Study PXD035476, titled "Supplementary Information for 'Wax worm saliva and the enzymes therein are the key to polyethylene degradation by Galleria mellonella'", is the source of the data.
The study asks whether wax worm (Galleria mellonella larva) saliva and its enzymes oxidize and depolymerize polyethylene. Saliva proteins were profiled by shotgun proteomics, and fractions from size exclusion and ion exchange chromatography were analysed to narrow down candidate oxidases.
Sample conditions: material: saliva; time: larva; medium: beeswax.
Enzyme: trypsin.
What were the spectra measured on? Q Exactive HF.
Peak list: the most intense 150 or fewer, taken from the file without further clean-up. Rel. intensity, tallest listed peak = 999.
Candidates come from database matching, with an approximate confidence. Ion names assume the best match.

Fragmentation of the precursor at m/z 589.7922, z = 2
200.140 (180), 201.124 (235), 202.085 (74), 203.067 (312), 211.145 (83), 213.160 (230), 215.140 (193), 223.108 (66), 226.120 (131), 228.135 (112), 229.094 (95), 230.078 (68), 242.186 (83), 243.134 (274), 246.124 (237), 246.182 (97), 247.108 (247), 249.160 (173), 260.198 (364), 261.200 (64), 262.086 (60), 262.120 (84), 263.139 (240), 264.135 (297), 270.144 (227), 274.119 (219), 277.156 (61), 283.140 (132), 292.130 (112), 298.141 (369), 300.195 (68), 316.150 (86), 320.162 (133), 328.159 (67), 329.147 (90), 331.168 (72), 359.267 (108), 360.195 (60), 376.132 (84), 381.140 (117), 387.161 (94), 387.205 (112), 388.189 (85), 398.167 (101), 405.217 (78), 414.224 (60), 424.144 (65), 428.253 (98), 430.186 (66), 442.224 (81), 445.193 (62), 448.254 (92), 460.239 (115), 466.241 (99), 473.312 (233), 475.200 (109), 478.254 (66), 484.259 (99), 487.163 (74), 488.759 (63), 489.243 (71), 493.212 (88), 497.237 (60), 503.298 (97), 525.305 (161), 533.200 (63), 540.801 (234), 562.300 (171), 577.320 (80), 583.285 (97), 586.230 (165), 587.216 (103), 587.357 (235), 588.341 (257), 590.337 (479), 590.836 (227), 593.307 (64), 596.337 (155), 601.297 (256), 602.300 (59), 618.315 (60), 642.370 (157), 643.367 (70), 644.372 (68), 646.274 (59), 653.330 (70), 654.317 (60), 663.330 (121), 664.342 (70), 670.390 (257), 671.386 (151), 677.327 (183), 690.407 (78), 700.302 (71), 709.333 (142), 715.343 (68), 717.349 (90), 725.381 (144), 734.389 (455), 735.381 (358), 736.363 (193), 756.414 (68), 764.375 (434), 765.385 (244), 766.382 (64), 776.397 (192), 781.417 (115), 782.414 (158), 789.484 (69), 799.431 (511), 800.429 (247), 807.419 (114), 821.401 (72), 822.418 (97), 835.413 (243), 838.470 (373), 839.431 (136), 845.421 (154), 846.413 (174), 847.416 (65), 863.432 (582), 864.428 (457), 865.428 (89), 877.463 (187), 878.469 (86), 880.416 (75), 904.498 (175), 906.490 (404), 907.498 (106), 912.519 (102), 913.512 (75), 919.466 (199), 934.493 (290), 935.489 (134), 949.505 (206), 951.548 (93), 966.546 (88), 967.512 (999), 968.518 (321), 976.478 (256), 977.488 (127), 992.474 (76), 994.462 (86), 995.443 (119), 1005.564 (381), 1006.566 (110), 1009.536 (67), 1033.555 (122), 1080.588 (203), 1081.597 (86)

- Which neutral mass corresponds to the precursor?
  The m/z less the proton mass (1.00728), all multiplied by 2, is 1177.570 Da.

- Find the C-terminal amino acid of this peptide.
  Lysine, symbol K.

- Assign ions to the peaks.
  m/z 260.20: y2 +IK
m/z 359.27: y3 +V
m/z 473.31: y4 +N
m/z 587.36: y5 +N
m/z 734.39: y6 +M(ox)
m/z 863.43: y7 +E
m/z 488.76: y8(2+) +L
m/z 203.07: b2 +DS
m/z 316.15: b3 +L
m/z 445.19: b4 +E
m/z 242.19: y2-18
m/z 670.39: y6-64
m/z 799.43: y7-64
m/z 845.42: y7-18
m/z 846.41: y7-17
m/z 912.52: y8-64
m/z 298.14: b3-18
m/z 261.20: y2 M+1
m/z 800.43: y7-64 M+1
m/z 847.42: y7-17 M+1
m/z 864.43: y7 M+1
m/z 865.43: y7 M+2

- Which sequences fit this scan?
  - DSLEM(ox)NNVIK (99%)

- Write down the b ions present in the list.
  b2, b3 and b4.